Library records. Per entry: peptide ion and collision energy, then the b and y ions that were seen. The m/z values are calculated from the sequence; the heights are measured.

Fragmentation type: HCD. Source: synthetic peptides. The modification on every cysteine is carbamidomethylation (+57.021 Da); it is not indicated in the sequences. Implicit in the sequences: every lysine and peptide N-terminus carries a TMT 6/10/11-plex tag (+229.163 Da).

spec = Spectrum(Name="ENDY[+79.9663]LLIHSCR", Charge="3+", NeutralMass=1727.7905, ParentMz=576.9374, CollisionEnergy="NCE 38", mzs=np.array([175.119, 280.124, 335.150, 336.666, 359.213, 393.208, 422.182, 449.750, 473.256, 559.241, 588.283, 654.315, 672.325, 785.409, 831.312, 898.493, 944.396, 1057.480, 1170.565]), intensities=np.array([19.0, 60.0, 7.0, 14.0, 8.0, 3.0, 58.0, 2.0, 8.0, 100.0, 96.0, 2.0, 57.0, 28.0, 63.0, 5.0, 51.0, 26.0, 4.0]), ion=["y1", "y4++", "y2", "y5++", "b1", "y6++", "y3", "y7++", "b2", "y4", "b3", "b8++", "y5", "y6", "b4", "y7", "b5", "b6", "b7"])

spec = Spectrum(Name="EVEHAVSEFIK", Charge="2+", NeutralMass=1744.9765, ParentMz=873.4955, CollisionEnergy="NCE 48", mzs=np.array([359.213, 376.276, 398.214, 458.281, 489.360, 587.324, 636.428, 724.383, 795.420, 852.503, 894.488, 1022.608, 1110.563]), intensities=np.array([100.0, 30.0, 4.0, 43.0, 9.0, 75.0, 6.0, 32.0, 16.0, 3.0, 3.0, 1.0, 1.0]), ion=["b1", "y1", "b5++", "b2", "y2", "b3", "y3", "b4", "b5", "y5", "b6", "y7", "b8"])

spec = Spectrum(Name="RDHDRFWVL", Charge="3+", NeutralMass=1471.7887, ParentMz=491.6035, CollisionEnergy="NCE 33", mzs=np.array([132.102, 193.639, 231.170, 251.153, 319.682, 377.196, 386.271, 418.227, 455.246, 501.298, 528.780, 621.820, 671.354, 720.419, 835.446, 972.505]), intensities=np.array([47.0, 10.0, 16.0, 100.0, 18.0, 35.0, 5.0, 8.0, 11.0, 8.0, 8.0, 26.0, 14.0, 23.0, 9.0, 37.0]), ion=["y1", "b1++", "y2", "b2++", "b3++", "b4++", "b1", "y6++", "b5++", "b2", "b6++", "b7++", "b8++", "y5", "y6", "y7"])

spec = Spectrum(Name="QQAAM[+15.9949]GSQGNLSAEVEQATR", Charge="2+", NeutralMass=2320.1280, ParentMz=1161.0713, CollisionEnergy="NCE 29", mzs=np.array([175.119, 358.229, 475.262, 486.287, 557.324, 604.305, 628.362, 703.373, 832.418, 903.453, 990.485, 1274.634, 1546.746]), intensities=np.array([50.0, 100.0, 50.0, 100.0, 75.0, 25.0, 75.0, 50.0, 25.0, 25.0, 25.0, 25.0, 25.0]), ion=["y1", "b1", "y4", "b2", "b3", "y5", "b4", "y6", "b6", "y8", "y9", "y12", "y15"])

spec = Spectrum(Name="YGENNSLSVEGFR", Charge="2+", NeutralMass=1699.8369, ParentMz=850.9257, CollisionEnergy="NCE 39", mzs=np.array([175.119, 322.187, 379.209, 393.234, 450.255, 508.251, 579.298, 607.320, 693.341, 694.352, 807.383, 894.415, 1007.500, 1008.511, 1094.532, 1122.554, 1193.600, 1251.596, 1308.618, 1322.643, 1379.664]), intensities=np.array([57.0, 7.0, 100.0, 41.0, 20.0, 13.0, 31.0, 8.0, 22.0, 19.0, 28.0, 36.0, 16.0, 15.0, 24.0, 19.0, 6.0, 5.0, 27.0, 10.0, 4.0]), ion=["y1", "y2", "y3", "b1", "b2", "y4", "b3", "y5", "b4", "y6", "b5", "b6", "b7", "y9", "b8", "y10", "b9", "y11", "y12", "b10", "b11"])

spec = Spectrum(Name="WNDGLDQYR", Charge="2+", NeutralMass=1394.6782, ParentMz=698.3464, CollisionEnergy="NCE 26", mzs=np.array([175.119, 338.182, 416.250, 466.241, 530.292, 581.268, 645.319, 702.341, 751.373, 815.425, 866.400, 930.452, 980.443, 1058.510, 1221.574]), intensities=np.array([26.0, 4.0, 15.0, 86.0, 6.0, 4.0, 98.0, 9.0, 100.0, 15.0, 6.0, 89.0, 18.0, 20.0, 15.0]), ion=["y1", "y2", "b1", "y3", "b2", "y4", "b3", "b4", "y6", "b5", "y7", "b6", "y8", "b7", "b8"])

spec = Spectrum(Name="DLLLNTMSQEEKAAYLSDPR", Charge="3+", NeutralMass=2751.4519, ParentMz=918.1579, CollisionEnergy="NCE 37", mzs=np.array([175.119, 272.172, 345.197, 458.281, 571.365, 684.449, 798.492, 899.540, 931.011, 966.529, 1002.048, 1030.580, 1083.579, 1241.151]), intensities=np.array([12.0, 100.0, 8.0, 8.0, 10.0, 6.0, 4.0, 2.0, 3.0, 2.0, 2.0, 1.0, 2.0, 6.0]), ion=["y1", "y2", "b1", "b2", "b3", "b4", "b5", "b6", "b12++", "b13++", "b14++", "b7", "b15++", "b18++"])

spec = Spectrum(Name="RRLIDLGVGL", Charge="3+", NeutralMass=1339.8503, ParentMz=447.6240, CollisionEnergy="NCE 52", mzs=np.array([132.102, 189.123, 193.639, 271.690, 328.232, 384.774, 386.271, 442.287, 498.829, 527.340, 542.372, 655.456, 768.541]), intensities=np.array([100.0, 30.0, 2.0, 16.0, 10.0, 28.0, 12.0, 48.0, 3.0, 2.0, 2.0, 2.0, 2.0]), ion=["y1", "y2", "b1++", "b2++", "b3++", "b4++", "b1", "b5++", "b6++", "b7++", "b2", "b3", "b4"])

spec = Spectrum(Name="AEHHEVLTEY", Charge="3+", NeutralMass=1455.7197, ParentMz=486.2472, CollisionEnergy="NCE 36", mzs=np.array([182.081, 284.158, 301.207, 352.688, 417.209, 430.250, 466.743, 523.285, 567.309, 704.368, 833.410, 932.479]), intensities=np.array([27.0, 1.0, 1.0, 30.0, 100.0, 12.0, 43.0, 5.0, 55.0, 6.0, 4.0, 1.0]), ion=["y1", "b3++", "b1", "b4++", "b5++", "b2", "b6++", "b7++", "b3", "b4", "b5", "b6"])

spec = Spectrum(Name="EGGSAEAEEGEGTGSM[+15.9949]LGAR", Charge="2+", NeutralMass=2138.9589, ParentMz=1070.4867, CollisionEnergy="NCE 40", mzs=np.array([175.119, 246.156, 303.178, 359.213, 416.262, 560.288, 631.325, 760.367, 831.405, 865.420, 960.447, 1051.484, 1089.490, 1146.511, 1275.554, 1332.575, 1380.606, 1433.623, 1490.644, 1577.677]), intensities=np.array([59.0, 6.0, 20.0, 76.0, 28.0, 53.0, 48.0, 100.0, 57.0, 3.0, 67.0, 3.0, 53.0, 24.0, 39.0, 15.0, 3.0, 9.0, 7.0, 6.0]), ion=["y1", "y2", "y3", "b1", "y4", "b4", "b5", "b6", "b7", "y9", "b8", "y11", "b9", "b10", "b11", "b12", "y14", "b13", "b14", "b15"])

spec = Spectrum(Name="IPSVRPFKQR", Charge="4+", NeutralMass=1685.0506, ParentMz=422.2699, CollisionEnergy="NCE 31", mzs=np.array([175.119, 302.190, 343.254, 391.758, 404.256, 448.608, 452.782, 461.967, 504.654, 513.819, 527.339, 626.407, 672.409]), intensities=np.array([27.3, 4.5, 45.5, 22.7, 9.1, 50.0, 100.0, 27.3, 45.5, 4.5, 31.8, 9.1, 40.9]), ion=["y1", "y5+++", "b1", "b5++", "y4++", "y9+++", "y5++", "b8+++", "b9+++", "b7++", "b3", "b4", "y9++"])

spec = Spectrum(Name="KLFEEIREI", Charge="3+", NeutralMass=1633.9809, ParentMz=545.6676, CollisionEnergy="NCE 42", mzs=np.array([132.102, 294.218, 350.760, 417.246, 424.294, 488.815, 530.330, 553.337, 609.879, 659.372, 788.415, 935.483, 1048.567]), intensities=np.array([11.0, 32.0, 20.0, 31.0, 16.0, 56.0, 49.0, 100.0, 26.0, 14.0, 11.0, 20.0, 15.0]), ion=["y1", "b1++", "b2++", "y3", "b3++", "b4++", "y4", "b5++", "b6++", "y5", "y6", "y7", "y8"])

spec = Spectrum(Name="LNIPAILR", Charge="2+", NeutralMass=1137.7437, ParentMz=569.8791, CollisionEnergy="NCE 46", mzs=np.array([175.119, 288.203, 343.254, 401.287, 457.297, 472.324, 569.377, 570.381, 667.434, 682.461, 738.471, 796.504, 851.555]), intensities=np.array([91.0, 10.0, 37.0, 4.0, 100.0, 4.0, 37.0, 97.0, 10.0, 7.0, 47.0, 13.0, 5.0]), ion=["y1", "y2", "b1", "y3", "b2", "y4", "y5", "b3", "b4", "y6", "b5", "y7", "b6"])